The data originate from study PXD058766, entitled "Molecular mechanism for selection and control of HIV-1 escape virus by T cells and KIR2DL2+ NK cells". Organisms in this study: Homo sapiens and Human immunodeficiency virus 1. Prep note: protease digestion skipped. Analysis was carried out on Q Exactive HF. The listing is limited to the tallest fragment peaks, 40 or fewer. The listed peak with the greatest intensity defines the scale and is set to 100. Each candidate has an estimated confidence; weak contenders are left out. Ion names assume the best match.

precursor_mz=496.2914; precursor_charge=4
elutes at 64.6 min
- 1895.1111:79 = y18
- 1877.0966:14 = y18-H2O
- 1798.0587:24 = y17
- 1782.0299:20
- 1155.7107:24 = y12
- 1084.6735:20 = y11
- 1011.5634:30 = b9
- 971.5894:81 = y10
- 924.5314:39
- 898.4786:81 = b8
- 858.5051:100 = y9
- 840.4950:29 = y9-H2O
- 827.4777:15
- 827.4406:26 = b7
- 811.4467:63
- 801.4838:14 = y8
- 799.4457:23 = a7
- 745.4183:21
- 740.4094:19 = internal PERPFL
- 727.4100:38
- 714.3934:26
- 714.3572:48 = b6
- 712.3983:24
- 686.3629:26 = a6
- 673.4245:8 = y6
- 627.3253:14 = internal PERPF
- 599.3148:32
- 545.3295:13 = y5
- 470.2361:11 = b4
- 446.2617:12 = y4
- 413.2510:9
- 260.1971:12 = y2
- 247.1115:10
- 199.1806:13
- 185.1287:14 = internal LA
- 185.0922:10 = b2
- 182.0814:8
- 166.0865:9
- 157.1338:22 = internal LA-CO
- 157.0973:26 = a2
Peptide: SPERPFLAILGGAKVADKI (0.99)
PTMs: none
Molecular formula: C91H152N24O25
Error: +0.2 ppm
Intensity explained: 70%
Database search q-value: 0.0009
Organism: Homo sapiens
Observed mass: 1981.136 Da